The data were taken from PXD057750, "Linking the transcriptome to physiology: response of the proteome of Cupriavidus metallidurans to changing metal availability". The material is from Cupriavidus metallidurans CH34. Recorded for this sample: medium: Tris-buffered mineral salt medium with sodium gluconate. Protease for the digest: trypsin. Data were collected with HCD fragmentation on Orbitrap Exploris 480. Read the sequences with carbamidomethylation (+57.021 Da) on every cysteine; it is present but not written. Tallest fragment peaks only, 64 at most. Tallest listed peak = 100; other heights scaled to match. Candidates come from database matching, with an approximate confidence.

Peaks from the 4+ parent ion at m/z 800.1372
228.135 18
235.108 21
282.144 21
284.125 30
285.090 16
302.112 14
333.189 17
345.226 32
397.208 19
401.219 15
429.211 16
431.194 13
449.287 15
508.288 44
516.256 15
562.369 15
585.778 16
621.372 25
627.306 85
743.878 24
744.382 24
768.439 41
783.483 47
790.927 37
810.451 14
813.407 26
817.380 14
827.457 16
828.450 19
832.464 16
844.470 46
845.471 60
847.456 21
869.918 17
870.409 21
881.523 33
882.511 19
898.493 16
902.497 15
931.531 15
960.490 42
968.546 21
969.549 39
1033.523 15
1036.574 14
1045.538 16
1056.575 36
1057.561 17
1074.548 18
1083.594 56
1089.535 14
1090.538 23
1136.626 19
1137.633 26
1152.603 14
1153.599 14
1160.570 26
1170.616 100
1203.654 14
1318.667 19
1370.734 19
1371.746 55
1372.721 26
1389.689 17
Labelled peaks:
845.471	y8
902.497	y9 +G
1033.523	y10 +M
1170.616	y11 +H
869.918	y15(2+)
1318.667	y23(2+)
827.457	y8-H2O
828.450	y8-NH3
1152.603	y11-H2O
397.208	b4-H2O
1153.599	y11-H2O+i
Ranking:
1. LVDSM[+15.9949]IVDGLWDVYNQYHMGITAENVAK (confidence 60%)
Neutral mass: 3196.520 Da